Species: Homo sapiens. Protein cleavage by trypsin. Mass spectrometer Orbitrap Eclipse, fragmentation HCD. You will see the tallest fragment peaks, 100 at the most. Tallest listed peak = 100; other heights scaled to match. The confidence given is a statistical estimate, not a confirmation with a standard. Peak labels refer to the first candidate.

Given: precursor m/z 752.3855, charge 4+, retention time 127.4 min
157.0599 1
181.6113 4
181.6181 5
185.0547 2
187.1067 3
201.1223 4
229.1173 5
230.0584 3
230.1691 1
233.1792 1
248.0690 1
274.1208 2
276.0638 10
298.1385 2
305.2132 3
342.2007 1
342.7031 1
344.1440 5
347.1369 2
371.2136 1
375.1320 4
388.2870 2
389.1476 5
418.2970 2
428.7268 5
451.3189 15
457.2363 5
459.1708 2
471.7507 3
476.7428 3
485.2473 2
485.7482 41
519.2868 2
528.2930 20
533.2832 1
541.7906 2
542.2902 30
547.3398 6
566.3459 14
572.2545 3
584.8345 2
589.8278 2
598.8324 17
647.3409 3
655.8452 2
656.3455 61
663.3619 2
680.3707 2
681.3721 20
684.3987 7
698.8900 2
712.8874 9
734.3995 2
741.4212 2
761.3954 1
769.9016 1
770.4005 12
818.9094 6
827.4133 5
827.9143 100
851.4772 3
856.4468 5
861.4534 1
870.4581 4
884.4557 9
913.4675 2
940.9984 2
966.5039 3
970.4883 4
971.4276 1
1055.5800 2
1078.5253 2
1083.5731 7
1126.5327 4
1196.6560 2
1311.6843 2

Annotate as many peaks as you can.
451.32 y1 | 566.35 y2 | 681.37 y3 | 851.48 y5 | 966.50 y6 | 1126.53 y7 | 418.30 b1 | 547.34 b2 | 684.40 b3 | 342.70 b3++ | 741.42 b4 | 371.21 b4++ | 856.45 b5 | 428.73 b5++ | 913.47 b6 | 457.24 b6++ | 970.49 b7 | 485.75 b7++ | 1083.57 b8 | 542.29 b8++ | 1196.66 b9 | 598.83 b9++ | 1311.68 b10 | 656.35 b10++ | 712.89 b11++ | 770.40 b12++ | 827.91 b13++ | 884.46 b14++ | 941.00 b15++ | 1078.53 b17++ | 663.36 y3-H2O | 734.40 y4-H2O | 476.74 b7-H2O++ | 533.28 b8-H2O++ | 589.83 b9-H2O++ | 647.34 b10-H2O++ | 761.40 b12-H2O++ | 818.91 b13-H2O++ | 1055.58 a8 | 201.12 int(LD-CO) | 229.12 int(LD) | 248.07 int(C(cam)D-CO) | 274.12 int(LC(cam)) | 276.06 int(C(cam)D) | 342.20 int(ILD) | 344.14 int(DLD) | 375.13 int(C(cam)DV) | 389.15 int(LC(cam)D) | 459.17 int(DLDD) | 305.21 cleaved tag

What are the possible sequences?
1. (tmtpro)-LEHGDGGILDLDDILC(cam)DVADDK(tmtpro) (confident, 99%)

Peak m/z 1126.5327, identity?
The peak at m/z 1126.5327 is y7: the last 7 residues (CDVADDK), charge 1+.